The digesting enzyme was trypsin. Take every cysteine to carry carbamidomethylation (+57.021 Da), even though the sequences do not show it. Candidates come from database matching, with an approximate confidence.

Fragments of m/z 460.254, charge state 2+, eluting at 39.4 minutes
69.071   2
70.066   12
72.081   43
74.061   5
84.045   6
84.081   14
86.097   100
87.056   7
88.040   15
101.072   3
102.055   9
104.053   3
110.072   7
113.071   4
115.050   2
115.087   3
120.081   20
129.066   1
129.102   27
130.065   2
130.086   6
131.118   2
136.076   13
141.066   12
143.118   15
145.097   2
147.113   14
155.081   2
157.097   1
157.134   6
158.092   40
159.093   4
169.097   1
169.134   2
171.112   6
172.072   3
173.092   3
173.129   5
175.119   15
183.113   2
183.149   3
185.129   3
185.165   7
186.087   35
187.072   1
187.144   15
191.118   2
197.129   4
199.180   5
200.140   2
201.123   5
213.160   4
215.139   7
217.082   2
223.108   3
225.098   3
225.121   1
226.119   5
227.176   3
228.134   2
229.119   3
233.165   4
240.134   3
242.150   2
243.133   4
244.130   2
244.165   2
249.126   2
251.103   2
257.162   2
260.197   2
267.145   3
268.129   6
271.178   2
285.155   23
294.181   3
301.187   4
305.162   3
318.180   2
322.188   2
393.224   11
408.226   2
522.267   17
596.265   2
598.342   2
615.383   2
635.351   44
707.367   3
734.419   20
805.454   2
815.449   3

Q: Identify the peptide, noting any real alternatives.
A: NAVLEAFR - very high, 99%

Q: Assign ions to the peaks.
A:
72.081: imm. V
84.045: imm. E-H2O
86.097: imm. L/I
87.056: a(1)
102.055: imm. E
120.081: imm. F
143.118: int(AV-CO)
158.092: a(2)
159.093: a(2) iso1
171.112: int(AV)
175.119: y(1)
185.165: int(VL-CO)
186.087: b(2)
213.160: int(VL)
215.139: int(LE-CO)
225.121: int(LE-H2O)
243.133: int(LE)
257.162: a(3)
267.145: b(3)-H2O
268.129: b(3)-NH3
285.155: b(3)
305.162: y(2)-NH3
318.180: y(5) 2+
322.188: y(2)
393.224: y(3)
522.267: y(4)
635.351: y(5)
734.419: y(6)
805.454: y(7)

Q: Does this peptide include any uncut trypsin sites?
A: Zero missed sites.

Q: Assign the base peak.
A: The ion observed at m/z 86.097 is imm. L/I. It represents the immonium ion of leucine or isoleucine.

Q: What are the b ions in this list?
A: b2 and b3.